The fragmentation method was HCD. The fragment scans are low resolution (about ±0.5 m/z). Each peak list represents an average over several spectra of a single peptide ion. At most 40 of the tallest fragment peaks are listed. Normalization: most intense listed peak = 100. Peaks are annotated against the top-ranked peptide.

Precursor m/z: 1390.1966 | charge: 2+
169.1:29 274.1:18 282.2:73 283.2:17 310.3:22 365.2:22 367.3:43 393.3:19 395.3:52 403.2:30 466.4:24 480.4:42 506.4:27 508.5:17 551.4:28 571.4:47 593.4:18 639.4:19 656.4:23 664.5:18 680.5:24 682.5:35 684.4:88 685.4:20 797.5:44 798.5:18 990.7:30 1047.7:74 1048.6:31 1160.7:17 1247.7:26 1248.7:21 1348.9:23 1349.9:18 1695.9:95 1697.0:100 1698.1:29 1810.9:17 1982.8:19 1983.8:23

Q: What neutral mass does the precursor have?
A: Subtract 1.00728 from the m/z and multiply the result by 2: 2778.379 Da.

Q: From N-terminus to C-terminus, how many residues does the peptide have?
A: The peptide is 26 residues long.

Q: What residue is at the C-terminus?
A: Lysine, symbol K.

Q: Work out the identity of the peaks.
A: 310.3 y2 | 480.4 y4 | 551.4 y5 | 680.5 y6 | 990.7 y9 | 1047.7 y10 | 1160.7 y11 | 1247.7 y12 | 1348.9 y13 | 1695.9 y16 | 1810.9 y17 | 274.1 b2 | 403.2 b3 | 571.4 b5 | 684.4 b6 | 797.5 b7 | 656.4 a6 | 685.4 b6 isotope | 798.5 b7 isotope | 1048.6 y10 isotope | 1248.7 y12 isotope | 1349.9 y13 isotope | 1697.0 y16 isotope

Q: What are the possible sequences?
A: LC[+57.0215]EPALIATDPSYTSLGPNVEAAVYK [almost certain, 99%]

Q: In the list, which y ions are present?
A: y2, y4, y5, y6, y9, y10, y11, y12, y13, y16 and y17.

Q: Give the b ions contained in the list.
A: b2, b3, b5, b6 and b7.